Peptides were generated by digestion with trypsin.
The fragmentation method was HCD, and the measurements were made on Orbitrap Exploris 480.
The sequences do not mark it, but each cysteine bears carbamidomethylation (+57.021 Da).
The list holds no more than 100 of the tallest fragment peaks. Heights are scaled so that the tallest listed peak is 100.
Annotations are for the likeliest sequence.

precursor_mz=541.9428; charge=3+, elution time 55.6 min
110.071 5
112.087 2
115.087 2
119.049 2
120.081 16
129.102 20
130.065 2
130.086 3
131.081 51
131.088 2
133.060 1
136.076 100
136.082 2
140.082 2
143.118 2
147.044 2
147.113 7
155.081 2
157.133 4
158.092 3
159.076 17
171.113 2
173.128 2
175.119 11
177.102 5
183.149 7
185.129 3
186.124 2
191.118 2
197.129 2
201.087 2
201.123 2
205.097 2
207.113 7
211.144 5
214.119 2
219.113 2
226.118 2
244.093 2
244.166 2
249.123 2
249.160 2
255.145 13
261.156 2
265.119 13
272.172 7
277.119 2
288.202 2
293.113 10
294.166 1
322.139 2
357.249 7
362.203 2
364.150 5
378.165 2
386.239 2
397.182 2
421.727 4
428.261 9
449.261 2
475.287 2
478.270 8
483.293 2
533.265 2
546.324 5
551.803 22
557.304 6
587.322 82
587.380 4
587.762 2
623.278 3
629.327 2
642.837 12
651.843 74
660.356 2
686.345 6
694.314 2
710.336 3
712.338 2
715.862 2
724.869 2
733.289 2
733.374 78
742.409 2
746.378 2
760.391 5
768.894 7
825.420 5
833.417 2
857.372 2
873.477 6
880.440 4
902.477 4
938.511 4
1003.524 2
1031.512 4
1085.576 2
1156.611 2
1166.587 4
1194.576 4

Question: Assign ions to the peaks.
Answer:
175.12	y1
272.17	y2
186.12	y3^2
428.26	y4
557.30	y5
686.35	y6
421.73	y7^2
478.27	y8^2
551.80	y9^2
587.32	y10^2
651.84	y11^2
733.37	y12^2
768.89	y13^2
159.08	b2
322.14	b3
158.09	y1-NH3
255.15	y2-NH3
825.42	y7-NH3
938.51	y8-NH3
1085.58	y9-NH3
1156.61	y10-NH3
642.84	y11-H2O^2
131.08	a2
191.12	internal-AF-CO
197.13	internal-VP
201.09	internal-EA
219.11	internal-AF
265.12	internal-YE-CO
293.11	internal-YE
364.15	internal-AYE
112.09	immonium R-NH3
120.08	immonium F
136.08	immonium Y

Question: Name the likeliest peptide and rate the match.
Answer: SAYEAFIREEGVPR
Reliability: 99%
Next best: n/a

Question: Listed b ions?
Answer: b2 and b3.

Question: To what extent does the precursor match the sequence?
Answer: The error is +0.8 ppm relative to the theoretical m/z of 541.9424.

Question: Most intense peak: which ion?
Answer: m/z 136.076 is due to immonium Y, that is, the immonium ion of tyrosine.

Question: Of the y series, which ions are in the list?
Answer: y1, y2, y3, y4, y5, y6, y7, y8, y9, y10, y11, y12 and y13.